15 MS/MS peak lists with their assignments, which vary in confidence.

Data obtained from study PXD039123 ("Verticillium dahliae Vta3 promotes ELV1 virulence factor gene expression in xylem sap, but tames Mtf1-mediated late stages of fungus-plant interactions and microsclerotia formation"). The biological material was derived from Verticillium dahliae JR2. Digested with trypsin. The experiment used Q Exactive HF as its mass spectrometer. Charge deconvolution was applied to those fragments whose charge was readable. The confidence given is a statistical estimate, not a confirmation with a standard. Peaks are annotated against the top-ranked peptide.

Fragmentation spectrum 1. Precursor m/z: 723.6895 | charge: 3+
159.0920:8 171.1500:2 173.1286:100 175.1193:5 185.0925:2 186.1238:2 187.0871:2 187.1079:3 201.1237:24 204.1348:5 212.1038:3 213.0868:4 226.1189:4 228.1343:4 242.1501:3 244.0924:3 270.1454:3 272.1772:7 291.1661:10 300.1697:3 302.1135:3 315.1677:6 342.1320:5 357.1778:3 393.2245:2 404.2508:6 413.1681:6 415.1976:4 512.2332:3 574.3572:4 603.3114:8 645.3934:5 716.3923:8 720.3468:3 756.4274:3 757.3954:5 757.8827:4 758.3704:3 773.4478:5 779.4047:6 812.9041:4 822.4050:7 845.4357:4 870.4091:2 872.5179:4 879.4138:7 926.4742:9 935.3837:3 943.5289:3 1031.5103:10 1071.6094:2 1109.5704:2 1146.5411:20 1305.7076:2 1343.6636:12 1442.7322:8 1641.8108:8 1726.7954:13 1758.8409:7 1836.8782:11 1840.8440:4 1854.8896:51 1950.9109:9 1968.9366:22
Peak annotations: no assignments
Call: none found

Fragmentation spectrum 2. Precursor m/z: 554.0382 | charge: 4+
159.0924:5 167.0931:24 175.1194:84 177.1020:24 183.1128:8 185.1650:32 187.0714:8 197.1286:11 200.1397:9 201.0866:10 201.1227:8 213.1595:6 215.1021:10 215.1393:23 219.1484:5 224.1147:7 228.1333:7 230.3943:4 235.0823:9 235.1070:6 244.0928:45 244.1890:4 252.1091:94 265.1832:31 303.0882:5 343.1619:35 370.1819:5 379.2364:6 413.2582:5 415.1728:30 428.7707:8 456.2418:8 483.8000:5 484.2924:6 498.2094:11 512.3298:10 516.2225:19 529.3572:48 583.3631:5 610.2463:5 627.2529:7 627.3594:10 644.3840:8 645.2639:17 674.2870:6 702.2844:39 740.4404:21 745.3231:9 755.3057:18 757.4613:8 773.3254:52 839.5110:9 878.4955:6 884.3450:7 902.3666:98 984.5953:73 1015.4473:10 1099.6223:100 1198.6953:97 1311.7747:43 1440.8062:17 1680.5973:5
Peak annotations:
y1+	175.1194
LV-CO internal	185.1650
EG internal	187.0714
QV-CO internal	200.1397
AE internal	201.0866
LV internal	213.1595
VD internal	215.1021
a2+	224.1147
QV internal	228.1333
DQ internal	244.0928
b2+	252.1091
y4++	265.1832
VDQ internal	343.1619
y6++	379.2364
y3-NH3+	413.2582
b3+	415.1728
y7++	428.7707
LVDQ internal	456.2418
y8-H2O++	483.8000
y8-NH3++	484.2924
b4-H2O+	498.2094
y4-NH3+	512.3298
b4+	516.2225
y4+	529.3572
b5-H2O+	627.2529
y5-NH3+	627.3594
y5+	644.3840
b5+	645.2639
a6+	674.2870
b6+	702.2844
y6-NH3+	740.4404
a7+	745.3231
b7-H2O+	755.3057
y6+	757.4613
b7+	773.3254
y7-NH3+	839.5110
b8-H2O+	884.3450
b8+	902.3666
y8+	984.5953
b9+	1015.4473
y9+	1099.6223
y10+	1198.6953
y11+	1311.7747
y12+	1440.8062
Call: [Carbamidomethyl]-GHYTEGAELVDQVLDVVRR, 75% or something unlisted, 25%

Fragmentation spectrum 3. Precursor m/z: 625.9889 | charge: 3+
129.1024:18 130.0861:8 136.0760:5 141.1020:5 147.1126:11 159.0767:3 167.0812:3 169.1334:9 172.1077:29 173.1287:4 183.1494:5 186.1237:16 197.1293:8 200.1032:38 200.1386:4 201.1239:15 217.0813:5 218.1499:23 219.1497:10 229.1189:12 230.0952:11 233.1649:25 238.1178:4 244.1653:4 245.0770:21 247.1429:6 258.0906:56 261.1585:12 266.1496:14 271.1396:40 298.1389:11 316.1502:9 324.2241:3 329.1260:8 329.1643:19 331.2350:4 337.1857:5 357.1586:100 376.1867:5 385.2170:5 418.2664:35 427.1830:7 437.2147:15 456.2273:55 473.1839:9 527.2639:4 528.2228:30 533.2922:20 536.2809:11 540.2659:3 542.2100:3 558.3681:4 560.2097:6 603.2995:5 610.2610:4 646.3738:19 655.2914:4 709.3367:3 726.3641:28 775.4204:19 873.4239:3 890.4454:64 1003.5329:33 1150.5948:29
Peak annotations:
y1-H2O+	129.1024
y1-NH3+	130.0861
y1+	147.1126
a2+	172.1077
b2+	200.1032
y2-H2O+	200.1386
y2-NH3+	201.1239
DE-CO internal	217.0813
y2+	218.1499
VF-CO internal	219.1497
LD internal	229.1189
PC[Carbamidomethyl]-CO internal	230.0952
FL-CO internal	233.1649
DE internal	245.0770
VF internal	247.1429
PC[Carbamidomethyl] internal	258.0906
FL internal	261.1585
b3+	271.1396
LDS-H2O internal	298.1389
LDS internal	316.1502
APC[Carbamidomethyl] internal	329.1260
y3+	331.2350
PC[Carbamidomethyl]V internal	357.1586
FLD internal	376.1867
y4+	418.2664
y8-NH3++	437.2147
PC[Carbamidomethyl]VV internal	456.2273
DELD internal	473.1839
b5+	528.2228
y5+	533.2922
PC[Carbamidomethyl]VVF internal	603.2995
y6+	646.3738
b7+	726.3641
y7+	775.4204
b8+	873.4239
y8+	890.4454
y9+	1003.5329
y10+	1150.5948
Call: [Carbamidomethyl]-AAAPC[Carbamidomethyl]VVFLDELDSIAK, 70% or something unlisted, 30%

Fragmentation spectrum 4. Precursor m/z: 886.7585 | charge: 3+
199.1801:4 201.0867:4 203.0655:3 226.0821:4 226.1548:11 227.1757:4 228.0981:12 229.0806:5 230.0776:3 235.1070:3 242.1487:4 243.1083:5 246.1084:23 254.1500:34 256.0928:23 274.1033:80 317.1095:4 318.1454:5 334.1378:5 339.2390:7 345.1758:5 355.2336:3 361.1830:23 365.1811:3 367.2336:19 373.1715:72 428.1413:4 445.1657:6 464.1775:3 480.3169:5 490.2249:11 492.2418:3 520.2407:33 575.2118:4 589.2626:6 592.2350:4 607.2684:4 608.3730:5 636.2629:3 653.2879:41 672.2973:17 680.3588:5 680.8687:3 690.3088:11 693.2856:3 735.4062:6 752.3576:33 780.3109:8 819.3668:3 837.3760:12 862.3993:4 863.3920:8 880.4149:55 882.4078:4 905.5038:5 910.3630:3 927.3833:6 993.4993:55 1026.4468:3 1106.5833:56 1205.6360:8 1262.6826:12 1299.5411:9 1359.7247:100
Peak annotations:
LI-CO internal	199.1801
SD internal	203.0655
LI internal	227.1757
DN internal	230.0776
FS internal	235.1070
IQ internal	242.1487
NQ internal	243.1083
a2+	246.1084
PGV internal	254.1500
b2-H2O+	256.0928
b2+	274.1033
SDN internal	317.1095
y5-H2O++	318.1454
a3+	345.1758
LIQ internal	355.2336
y3+	361.1830
PGVL internal	367.2336
b3+	373.1715
SDNQ internal	445.1657
FSDN internal	464.1775
PGVLI internal	480.3169
y4+	490.2249
a4+	492.2418
b4+	520.2407
b5-H2O+	589.2626
b5+	607.2684
PGVLIQ internal	608.3730
y5-NH3+	636.2629
y5+	653.2879
b6-H2O+	690.3088
y6+	752.3576
b7-H2O+	837.3760
y7-H2O+	862.3993
y7-NH3+	863.3920
y7+	880.4149
y8+	993.4993
y9+	1106.5833
y11+	1262.6826
b11+	1299.5411
y12+	1359.7247
Call: [Carbamidomethyl]-SEVFSTFSDNQPGVLIQVYEGER, 75% or something unlisted, 25%

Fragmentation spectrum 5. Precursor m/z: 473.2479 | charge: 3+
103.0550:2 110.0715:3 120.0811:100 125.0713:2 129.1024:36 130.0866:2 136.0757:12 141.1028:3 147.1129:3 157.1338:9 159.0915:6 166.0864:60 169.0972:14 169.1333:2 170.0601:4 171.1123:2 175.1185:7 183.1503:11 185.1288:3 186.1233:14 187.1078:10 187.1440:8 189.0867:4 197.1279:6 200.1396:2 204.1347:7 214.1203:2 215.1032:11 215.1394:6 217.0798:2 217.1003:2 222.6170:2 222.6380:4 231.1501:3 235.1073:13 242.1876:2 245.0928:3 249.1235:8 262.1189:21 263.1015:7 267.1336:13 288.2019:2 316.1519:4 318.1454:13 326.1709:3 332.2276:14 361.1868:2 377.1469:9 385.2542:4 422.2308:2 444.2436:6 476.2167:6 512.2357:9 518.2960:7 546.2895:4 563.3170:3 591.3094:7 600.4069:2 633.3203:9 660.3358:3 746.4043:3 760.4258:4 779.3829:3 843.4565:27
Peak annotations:
F immonium	120.0811
y1-H2O+	129.1024
y1-NH3+	130.0866
y1+	147.1129
a2+	187.1078
b2+	215.1032
PLD internal	326.1709
y2+	332.2276
FNV internal	361.1868
DFN internal	377.1469
y7++	422.2308
b4+	476.2167
PLDAD internal	512.2357
y4+	518.2960
y5+	633.3203
y6+	746.4043
y7+	843.4565
Call: VDFNVPLDADK[Carbamidomethyl]K, 60% or VDFNVPLDADKK[Carbamidomethyl], 15% or something unlisted, 25%
The peaks do not settle the modification site.

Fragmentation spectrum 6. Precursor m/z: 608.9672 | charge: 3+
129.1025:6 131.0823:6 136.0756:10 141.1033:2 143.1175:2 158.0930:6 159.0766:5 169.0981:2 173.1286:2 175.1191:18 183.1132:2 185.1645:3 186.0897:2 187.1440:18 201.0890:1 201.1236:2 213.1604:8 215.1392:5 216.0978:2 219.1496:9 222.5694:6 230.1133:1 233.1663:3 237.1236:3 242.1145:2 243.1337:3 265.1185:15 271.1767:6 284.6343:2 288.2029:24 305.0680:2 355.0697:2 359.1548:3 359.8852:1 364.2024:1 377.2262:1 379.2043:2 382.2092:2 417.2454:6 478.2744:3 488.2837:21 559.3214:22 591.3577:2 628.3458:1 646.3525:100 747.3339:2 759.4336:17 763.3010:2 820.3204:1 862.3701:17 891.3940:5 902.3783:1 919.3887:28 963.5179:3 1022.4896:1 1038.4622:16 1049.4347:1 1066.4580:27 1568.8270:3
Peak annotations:
SA-CO internal	131.0823
y1-NH3+	158.0930
SA internal	159.0766
IS-CO internal	173.1286
y1+	175.1191
IS-H2O internal	183.1132
AE internal	201.0890
IS internal	201.1236
EL-CO internal	215.1392
a2+	219.1496
SAA internal	230.1133
EL internal	243.1337
y2-NH3+	271.1767
y2+	288.2029
SAAE internal	359.1548
y3+	417.2454
y4+	488.2837
y5+	559.3214
y6-H2O+	628.3458
y6+	646.3525
b6+	747.3339
y7+	759.4336
b7+	862.3701
a8+	891.3940
b8+	919.3887
y9+	963.5179
a9+	1038.4622
b9-NH3+	1049.4347
b9+	1066.4580
Call: VFDRDNN[Deamidated]GFISAAELR, 95%
Monoisotopic mass: 1823.8802 Da
Bond coverage: 10 of 15
Species: Verticillium dahliae

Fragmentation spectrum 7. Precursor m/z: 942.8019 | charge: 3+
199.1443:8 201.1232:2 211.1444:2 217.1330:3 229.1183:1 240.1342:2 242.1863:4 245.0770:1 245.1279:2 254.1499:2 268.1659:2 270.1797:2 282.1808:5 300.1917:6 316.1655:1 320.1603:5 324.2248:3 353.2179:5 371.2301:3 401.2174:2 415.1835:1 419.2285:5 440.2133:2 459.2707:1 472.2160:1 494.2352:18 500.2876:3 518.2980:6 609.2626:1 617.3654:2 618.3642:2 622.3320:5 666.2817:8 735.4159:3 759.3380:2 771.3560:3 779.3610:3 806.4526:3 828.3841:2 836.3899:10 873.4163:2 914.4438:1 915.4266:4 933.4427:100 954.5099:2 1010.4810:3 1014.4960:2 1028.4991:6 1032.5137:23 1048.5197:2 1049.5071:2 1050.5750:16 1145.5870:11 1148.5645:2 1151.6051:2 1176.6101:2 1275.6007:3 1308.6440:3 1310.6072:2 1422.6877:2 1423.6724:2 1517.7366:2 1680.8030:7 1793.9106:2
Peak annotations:
b2+	199.1443
VT internal	201.1232
LD internal	229.1183
DE internal	245.0770
VPG internal	254.1499
PGL internal	268.1659
b3-H2O+	282.1808
b3+	300.1917
TAF internal	320.1603
b4-H2O+	353.2179
b4+	371.2301
DEGL internal	415.1835
VTAF internal	419.2285
PGLGD internal	440.2133
y4+	494.2352
b5-H2O+	500.2876
b5+	518.2980
y5+	609.2626
b6+	617.3654
b6+ isotope	618.3642
y6+	666.2817
y7+	779.3610
y8+	836.3899
y9-H2O+	915.4266
y9+	933.4427
y10-H2O+	1014.4960
y10+	1032.5137
y11+	1145.5870
b12+	1275.6007
y12+	1308.6440
y13+	1422.6877
b14+	1517.7366
b15+	1680.8030
b16+	1793.9106
Call: VVTAFVDEGLDEKNYIVPGLGDFGDR selected as M+1, 95%
Monoisotopic mass: 2824.3919 Da
Bond coverage: 16 of 25

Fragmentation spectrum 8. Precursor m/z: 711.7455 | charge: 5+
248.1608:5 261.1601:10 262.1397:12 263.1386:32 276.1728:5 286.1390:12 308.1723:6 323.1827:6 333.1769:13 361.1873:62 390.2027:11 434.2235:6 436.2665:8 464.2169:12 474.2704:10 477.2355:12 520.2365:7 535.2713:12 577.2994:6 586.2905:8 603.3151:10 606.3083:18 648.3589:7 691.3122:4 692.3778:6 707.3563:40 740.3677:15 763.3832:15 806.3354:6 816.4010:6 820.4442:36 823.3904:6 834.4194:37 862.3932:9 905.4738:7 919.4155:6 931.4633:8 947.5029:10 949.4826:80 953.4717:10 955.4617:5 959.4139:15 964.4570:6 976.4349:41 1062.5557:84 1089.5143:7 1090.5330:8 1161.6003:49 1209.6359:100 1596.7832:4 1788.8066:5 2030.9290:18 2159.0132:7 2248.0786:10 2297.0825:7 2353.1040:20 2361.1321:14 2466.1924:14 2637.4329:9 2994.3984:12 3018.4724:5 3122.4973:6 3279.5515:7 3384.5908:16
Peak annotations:
y2+	262.1397
b3+	286.1390
LGH internal	308.1723
GHK internal	323.1827
y3+	333.1769
LGHK internal	436.2665
y4+	464.2169
y8++	477.2355
DFKE internal	520.2365
y5+	577.2994
y6+	740.3677
b8+	862.3932
y8+	953.4717
y15++	959.4139
b9+	976.4349
b10+	1089.5143
y27+++	1090.5330
y14+	1788.8066
y16+	2030.9290
y17+	2159.0132
y19+	2353.1040
y20+	2466.1924
y25+	2994.3984
y26+	3122.4973
y28+	3384.5908
Call: GIDFKEDGNILGHKLEYNYNSH[Carbamidomethyl]NVYIMADK, 15% or GIDFKEDGNILGHKLE[Carbamidomethyl]YNYNSHNVYIMADK, 15% or GIDFKEDGNILGH[Carbamidomethyl]KLEYNYNSHNVYIMADK, 10% or GIDFKEDGNILGHK[Carbamidomethyl]LEYNYNSHNVYIMADK, 5% or something unlisted, 55%
The peaks do not settle the modification site.

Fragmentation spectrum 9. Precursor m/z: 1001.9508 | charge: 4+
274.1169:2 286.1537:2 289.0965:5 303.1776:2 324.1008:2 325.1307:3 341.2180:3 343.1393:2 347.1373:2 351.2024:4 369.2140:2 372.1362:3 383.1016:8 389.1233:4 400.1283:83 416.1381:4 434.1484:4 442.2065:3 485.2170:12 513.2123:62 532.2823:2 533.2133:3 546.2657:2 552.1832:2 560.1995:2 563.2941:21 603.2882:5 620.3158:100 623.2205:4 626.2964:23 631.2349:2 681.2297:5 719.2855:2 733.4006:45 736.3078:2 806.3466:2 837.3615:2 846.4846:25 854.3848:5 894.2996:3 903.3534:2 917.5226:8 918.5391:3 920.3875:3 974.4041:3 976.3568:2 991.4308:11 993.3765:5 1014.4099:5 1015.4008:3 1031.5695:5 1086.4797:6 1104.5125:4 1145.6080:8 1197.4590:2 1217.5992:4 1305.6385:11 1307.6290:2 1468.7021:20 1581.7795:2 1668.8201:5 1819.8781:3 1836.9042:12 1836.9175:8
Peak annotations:
WS internal	274.1169
y2-NH3+	286.1537
b2+	289.0965
y2+	303.1776
C[Carbamidomethyl]Y internal	324.1008
LIN internal	341.2180
SC[Carbamidomethyl]V internal	347.1373
PASI internal	369.2140
a3+	372.1362
b3-NH3+	383.1016
NNC[Carbamidomethyl] internal	389.1233
b3+	400.1283
WSC[Carbamidomethyl]-H2O internal	416.1381
WSC[Carbamidomethyl] internal	434.1484
a4+	485.2170
b4+	513.2123
y4-NH3+	546.2657
y4+	563.2941
y5-NH3+	603.2882
y5+	620.3158
b5+	626.2964
y6+	733.4006
b7-NH3+	837.3615
y7+	846.4846
b7+	854.3848
y8+	917.5226
b8+	1014.4099
y9+	1031.5695
y10+	1145.6080
y11+	1305.6385
y12+	1468.7021
y13+	1581.7795
y14+	1668.8201
y16-NH3+	1819.8781
y16+	1836.9042
Call: C[Carbamidomethyl]QQ[Ammonia-loss]LINNC[Carbamidomethyl]YESGSVWSC[Carbamidomethyl]VPASIYC[Carbamidomethyl]NNALIGPYQR, 70% or C[Carbamidomethyl]Q[Ammonia-loss]QLINNC[Carbamidomethyl]YESGSVWSC[Carbamidomethyl]VPASIYC[Carbamidomethyl]NNALIGPYQR, 5% or something unlisted, 25%
The peaks do not settle the modification site.

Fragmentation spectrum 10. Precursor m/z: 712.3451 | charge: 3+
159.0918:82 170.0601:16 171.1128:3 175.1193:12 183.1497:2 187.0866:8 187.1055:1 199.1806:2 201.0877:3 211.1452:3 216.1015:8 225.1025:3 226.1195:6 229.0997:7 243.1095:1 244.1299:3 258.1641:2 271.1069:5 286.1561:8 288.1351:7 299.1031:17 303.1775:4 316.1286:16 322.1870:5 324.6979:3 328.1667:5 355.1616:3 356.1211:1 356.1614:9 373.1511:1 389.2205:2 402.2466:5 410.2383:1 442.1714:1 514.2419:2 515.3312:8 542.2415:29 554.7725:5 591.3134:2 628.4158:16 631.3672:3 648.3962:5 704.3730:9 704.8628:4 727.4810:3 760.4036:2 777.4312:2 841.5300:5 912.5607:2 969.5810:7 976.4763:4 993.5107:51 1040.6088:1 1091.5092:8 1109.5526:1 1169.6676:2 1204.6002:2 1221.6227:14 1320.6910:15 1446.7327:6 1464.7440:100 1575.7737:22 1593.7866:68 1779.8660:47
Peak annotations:
W immonium	159.0918
GI internal	171.1128
y1+	175.1193
GSV-H2O internal	226.1195
a2+	229.0997
GSV internal	244.1299
VW internal	286.1561
WE-CO internal	288.1351
WE internal	316.1286
y2+	322.1870
y5++	324.6979
a3+	328.1667
b3+	356.1614
WEG internal	373.1511
y6++	389.2205
b4+	542.2415
y9++	554.7725
y5-NH3+	631.3672
y5+	648.3962
y6-NH3+	760.4036
y6+	777.4312
y8-NH3+	976.4763
y8+	993.5107
y9-NH3+	1091.5092
y10-NH3+	1204.6002
y10+	1221.6227
y11+	1320.6910
y13-H2O+	1446.7327
y13+	1464.7440
y14-H2O+	1575.7737
y14+	1593.7866
y15+	1779.8660
Call: C[Pyro-carbamidomethyl]LVWEGSVLDSEEGIRFR, 70% or something unlisted, 30%

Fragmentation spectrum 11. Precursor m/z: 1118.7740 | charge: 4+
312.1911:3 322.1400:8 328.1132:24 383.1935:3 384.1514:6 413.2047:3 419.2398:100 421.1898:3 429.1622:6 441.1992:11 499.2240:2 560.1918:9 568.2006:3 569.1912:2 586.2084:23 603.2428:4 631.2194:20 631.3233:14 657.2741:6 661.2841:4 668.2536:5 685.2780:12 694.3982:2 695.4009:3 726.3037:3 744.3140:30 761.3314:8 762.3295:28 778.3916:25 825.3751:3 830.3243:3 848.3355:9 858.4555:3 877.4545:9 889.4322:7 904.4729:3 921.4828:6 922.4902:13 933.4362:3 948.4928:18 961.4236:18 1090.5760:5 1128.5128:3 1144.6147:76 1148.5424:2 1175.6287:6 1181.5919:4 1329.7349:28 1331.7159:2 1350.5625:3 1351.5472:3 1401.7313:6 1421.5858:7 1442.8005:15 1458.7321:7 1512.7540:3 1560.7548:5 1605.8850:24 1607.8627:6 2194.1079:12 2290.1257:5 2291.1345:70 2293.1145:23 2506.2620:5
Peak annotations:
LPT internal	312.1911
b3+	322.1400
PDD internal	328.1132
PGDN internal	384.1514
y3+	419.2398
TPDD internal	429.1622
PDDL internal	441.1992
PGDNSD internal	586.2084
y5+	631.3233
b7-H2O+	744.3140
b7+	762.3295
y6+	778.3916
y7+	877.4545
y8+	948.4928
b10-H2O+	1128.5128
y10+	1144.6147
y11+	1329.7349
y12+	1442.8005
y13+	1605.8850
y20+	2290.1257
Call: GYTPDDLPTWNFDGSSTEQAPGDNSDVYLK[Carbamidomethyl]PVAVFPDPFR, 40% or something unlisted, 60%

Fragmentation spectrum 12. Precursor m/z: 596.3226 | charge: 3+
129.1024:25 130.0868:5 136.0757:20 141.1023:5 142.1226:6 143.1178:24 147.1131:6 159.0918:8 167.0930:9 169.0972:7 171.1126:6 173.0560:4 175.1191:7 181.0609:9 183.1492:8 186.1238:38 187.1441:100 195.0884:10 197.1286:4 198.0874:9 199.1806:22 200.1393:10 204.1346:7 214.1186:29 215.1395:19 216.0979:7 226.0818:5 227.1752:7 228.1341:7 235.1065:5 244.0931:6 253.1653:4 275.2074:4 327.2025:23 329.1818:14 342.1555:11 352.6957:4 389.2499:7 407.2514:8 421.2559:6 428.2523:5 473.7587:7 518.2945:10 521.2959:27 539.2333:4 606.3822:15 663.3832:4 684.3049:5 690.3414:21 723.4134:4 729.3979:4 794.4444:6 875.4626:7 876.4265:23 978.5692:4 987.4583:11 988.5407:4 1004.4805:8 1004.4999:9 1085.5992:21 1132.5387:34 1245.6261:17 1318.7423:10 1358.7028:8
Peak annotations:
y1-H2O+	129.1024
y1-NH3+	130.0868
y1+	147.1131
W immonium	159.0918
y2-H2O+	186.1238
a2+	187.1441
b2-H2O+	197.1286
y2+	204.1346
b2+	215.1395
INV internal	327.2025
b3+	329.1818
y4+	389.2499
b4+	428.2523
y5+	518.2945
y7+	690.3414
y14++	729.3979
y8+	876.4265
y9-NH3+	987.4583
y9+	1004.4805
y11+	1132.5387
y12+	1245.6261
y13+	1358.7028
Call: TINVILGAQWGDEGKGK selected as M+1, 99%
Monoisotopic mass: 1784.9421 Da
Bond coverage: 12 of 16
Species: Verticillium dahliae

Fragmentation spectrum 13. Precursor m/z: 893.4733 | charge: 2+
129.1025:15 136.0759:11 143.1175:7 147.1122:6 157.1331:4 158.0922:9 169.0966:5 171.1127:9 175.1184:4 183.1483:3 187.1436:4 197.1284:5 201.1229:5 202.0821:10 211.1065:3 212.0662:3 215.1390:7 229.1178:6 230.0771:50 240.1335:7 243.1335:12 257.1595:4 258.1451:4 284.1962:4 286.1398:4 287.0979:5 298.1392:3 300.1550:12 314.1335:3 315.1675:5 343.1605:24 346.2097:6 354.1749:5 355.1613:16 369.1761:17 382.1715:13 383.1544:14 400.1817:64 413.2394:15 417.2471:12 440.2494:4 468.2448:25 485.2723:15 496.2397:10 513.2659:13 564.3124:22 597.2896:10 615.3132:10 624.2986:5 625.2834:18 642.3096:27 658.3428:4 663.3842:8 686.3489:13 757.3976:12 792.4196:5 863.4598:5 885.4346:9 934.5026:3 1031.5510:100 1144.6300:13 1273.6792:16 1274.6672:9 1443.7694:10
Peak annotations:
y1-H2O+	129.1025
LG-CO internal	143.1175
y1+	147.1122
PA internal	169.0966
LG internal	171.1127
DL-CO internal	201.1229
a2+	202.0821
b2-H2O+	212.0662
IE-CO internal	215.1390
DL internal	229.1178
b2+	230.0771
PAA internal	240.1335
IE internal	243.1335
y2-H2O+	257.1595
y2-NH3+	258.1451
LGI internal	284.1962
DLG internal	286.1398
GIE internal	300.1550
a3+	315.1675
b3+	343.1605
y3+	346.2097
PAAE internal	369.1761
b4-H2O+	382.1715
b4+	400.1817
LGIE internal	413.2394
y4+	417.2471
PAAEV internal	468.2448
a5+	485.2723
b5+	513.2659
y5+	564.3124
PAAEVF internal	615.3132
b6-H2O+	624.2986
b6+	642.3096
y6+	663.3842
y7+	792.4196
y8+	863.4598
y9+	934.5026
y10+	1031.5510
y11+	1144.6300
y12+	1273.6792
y14+	1443.7694
Call: [Carbamidomethyl]-GDLGIEIPAAEVFAAQK, 60% or GD[Carbamidomethyl]LGIEIPAAEVFAAQK, 10% or something unlisted, 30%
The peaks do not settle the modification site.

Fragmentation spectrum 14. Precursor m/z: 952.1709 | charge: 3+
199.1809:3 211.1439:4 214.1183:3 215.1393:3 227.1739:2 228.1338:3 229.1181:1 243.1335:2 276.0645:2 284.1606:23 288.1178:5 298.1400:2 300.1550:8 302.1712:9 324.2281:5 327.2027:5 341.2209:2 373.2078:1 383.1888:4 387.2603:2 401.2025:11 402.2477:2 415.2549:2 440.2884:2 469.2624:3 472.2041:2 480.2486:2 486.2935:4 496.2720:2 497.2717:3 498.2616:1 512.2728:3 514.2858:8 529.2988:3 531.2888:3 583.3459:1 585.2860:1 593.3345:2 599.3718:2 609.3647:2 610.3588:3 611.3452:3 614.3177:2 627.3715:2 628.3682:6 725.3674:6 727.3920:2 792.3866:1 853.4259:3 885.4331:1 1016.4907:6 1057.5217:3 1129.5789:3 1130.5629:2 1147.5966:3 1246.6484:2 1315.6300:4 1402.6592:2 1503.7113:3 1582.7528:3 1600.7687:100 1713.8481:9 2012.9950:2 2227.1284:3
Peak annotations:
LI-CO internal	199.1809
IP internal	211.1439
NV internal	214.1183
TL internal	215.1393
LI internal	227.1739
IN internal	228.1338
EL internal	243.1335
b3-H2O+	284.1606
TGE internal	288.1178
GEL internal	300.1550
b3+	302.1712
LIP internal	324.2281
INV internal	327.2027
a4+	387.2603
LTGE internal	401.2025
y3+	402.2477
b4+	415.2549
LINV internal	440.2884
PTSGE internal	472.2041
b5-NH3+	512.2728
b5+	529.2988
y4+	531.2888
PTSGEI internal	585.2860
b6-H2O+	610.3588
b6-NH3+	611.3452
b6+	628.3682
y5+	725.3674
y13-NH3++	792.3866
y6+	853.4259
y7+	1016.4907
y18++	1057.5217
y8+	1129.5789
y10+	1315.6300
y11+	1402.6592
y12+	1503.7113
y13-H2O+	1582.7528
y13+	1600.7687
y14+	1713.8481
y17+	2012.9950
y19+	2227.1284
Call: STLINVLTGELIPTSGEIYQH[Carbamidomethyl]ENIR, 90%
Monoisotopic mass: 2853.4872 Da
Bond coverage: 17 of 24
Species: Verticillium dahliae

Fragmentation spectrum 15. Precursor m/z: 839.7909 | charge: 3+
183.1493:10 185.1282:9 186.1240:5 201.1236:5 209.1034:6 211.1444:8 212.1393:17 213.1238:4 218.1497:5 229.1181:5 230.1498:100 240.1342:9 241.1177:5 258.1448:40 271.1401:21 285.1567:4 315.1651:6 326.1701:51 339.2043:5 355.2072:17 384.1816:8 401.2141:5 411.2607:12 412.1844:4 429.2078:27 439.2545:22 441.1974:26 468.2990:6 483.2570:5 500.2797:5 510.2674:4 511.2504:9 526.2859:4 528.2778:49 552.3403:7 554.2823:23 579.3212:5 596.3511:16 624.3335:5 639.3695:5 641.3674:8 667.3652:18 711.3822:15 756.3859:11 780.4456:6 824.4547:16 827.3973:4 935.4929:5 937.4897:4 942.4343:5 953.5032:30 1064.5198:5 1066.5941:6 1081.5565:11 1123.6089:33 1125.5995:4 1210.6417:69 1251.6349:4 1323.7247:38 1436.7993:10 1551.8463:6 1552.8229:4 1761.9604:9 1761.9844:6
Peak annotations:
PL-CO internal	183.1493
y2-NH3+	201.1236
HA internal	209.1034
PL internal	211.1444
y2+	218.1497
ID internal	229.1181
a2+	230.1498
b2-H2O+	240.1342
b2+	258.1448
GNV internal	271.1401
LGN internal	285.1567
b3+	315.1651
IDP internal	326.1701
y3+	355.2072
a4+	401.2141
b4-NH3+	412.1844
b4+	429.2078
IDPL internal	439.2545
DPLD internal	441.1974
y4+	468.2990
a5+	500.2797
b5-H2O+	510.2674
b5-NH3+	511.2504
b5+	528.2778
PLDII internal	552.3403
y5-NH3+	579.3212
y5+	596.3511
b6-NH3+	624.3335
PLDIIS internal	639.3695
b6+	641.3674
y6+	711.3822
b7+	756.3859
y7+	824.4547
y8-H2O+	935.4929
y8+	953.5032
b10-NH3+	1064.5198
y9+	1066.5941
b10+	1081.5565
y10+	1123.6089
y11+	1210.6417
y12+	1323.7247
y13+	1436.7993
y14+	1551.8463
y16+	1761.9844
Call: [Carbamidomethyl]-SLGNVIDPLDIISGIELDQLHAK, 65% or something unlisted, 35%